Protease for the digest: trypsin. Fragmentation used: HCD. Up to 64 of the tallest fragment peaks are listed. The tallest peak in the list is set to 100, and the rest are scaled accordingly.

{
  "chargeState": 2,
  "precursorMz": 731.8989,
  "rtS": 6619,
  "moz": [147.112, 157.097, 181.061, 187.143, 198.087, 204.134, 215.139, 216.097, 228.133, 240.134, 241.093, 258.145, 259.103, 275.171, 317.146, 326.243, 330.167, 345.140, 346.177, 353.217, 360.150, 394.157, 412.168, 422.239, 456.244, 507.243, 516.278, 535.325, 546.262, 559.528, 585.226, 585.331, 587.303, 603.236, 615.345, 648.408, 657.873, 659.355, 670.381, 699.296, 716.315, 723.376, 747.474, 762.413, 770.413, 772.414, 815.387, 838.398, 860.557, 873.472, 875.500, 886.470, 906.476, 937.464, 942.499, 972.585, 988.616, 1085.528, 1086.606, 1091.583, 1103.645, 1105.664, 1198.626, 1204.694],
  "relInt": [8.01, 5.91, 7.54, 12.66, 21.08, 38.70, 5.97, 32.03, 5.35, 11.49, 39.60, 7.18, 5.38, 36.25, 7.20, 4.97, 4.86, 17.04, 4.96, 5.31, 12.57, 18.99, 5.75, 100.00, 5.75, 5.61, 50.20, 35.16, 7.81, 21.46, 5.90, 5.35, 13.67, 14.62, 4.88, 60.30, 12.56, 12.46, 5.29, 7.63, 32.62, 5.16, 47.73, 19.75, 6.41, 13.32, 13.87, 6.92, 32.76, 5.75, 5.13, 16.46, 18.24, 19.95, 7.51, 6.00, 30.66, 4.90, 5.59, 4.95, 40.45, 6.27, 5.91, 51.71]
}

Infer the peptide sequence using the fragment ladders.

The precursor appears at m/z 731.8989 with charge 2+; its neutral mass is 1461.783 Da.

y ladder from the C-terminus, baseline water + proton = 19.018:
y1 147.112: +128.094 = K
y2 204.134: +57.022 = G
y3 275.171: +71.037 = A
y4 422.239: +147.068 = F
y5 535.325: +113.086 = L/I
y6 648.408: +113.083 = L/I
y7 747.474: +99.066 = V
y8 860.557: +113.083 = L/I
y9 988.616: +128.059 = Q
y10 1103.645: +115.029 = D
y11 1204.694: +101.049 = T
From the final y ion to the full peptide (MH+): 258.10 = maybe E + E

b ladder, read from the N-terminal end, beginning with a proton (1.007):
b2 259.103: +258.096 = maybe E + E
b3 360.150: +101.047 = T
b5 603.236: +243.086 = perhaps D + Q, or E + N, or G + W (order unknown)
b6 716.315: +113.079 = L/I
b7 815.387: +99.072 = V

These steps get as far as [258.096]TDQLVLLFAGK, leaving the gaps open. Read L as L or I.

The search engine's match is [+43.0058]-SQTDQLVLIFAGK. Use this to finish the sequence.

258.096 Da is [+43.0058]-SQ, whose residues add up to 258.096.
The whole peptide comes to 1461.783 Da, against 1461.783 measured.

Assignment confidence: firm, 99%
Peaks accounted for: 422.24 = y4; 648.41 = y6; 1204.69 = y11; 747.47 = y7; 1103.65 = y10; 241.09 = b2-H2O; 204.13 = y2; 275.17 = y3; 535.33 = y5; 860.56 = y8; 716.32 = b6; 988.62 = y9; 345.14 = int. QTD; 603.24 = b5; 815.39 = b7; 360.15 = b3; 657.87 = y12-H2O++; 147.11 = y1; 699.30 = b6-NH3; 258.15 = y3-NH3; 585.23 = b5-H2O; 456.24 = int. DQLV; 1086.61 = y10-NH3; 259.10 = b2; 723.38 = p-NH3++; 326.24 = int. LVL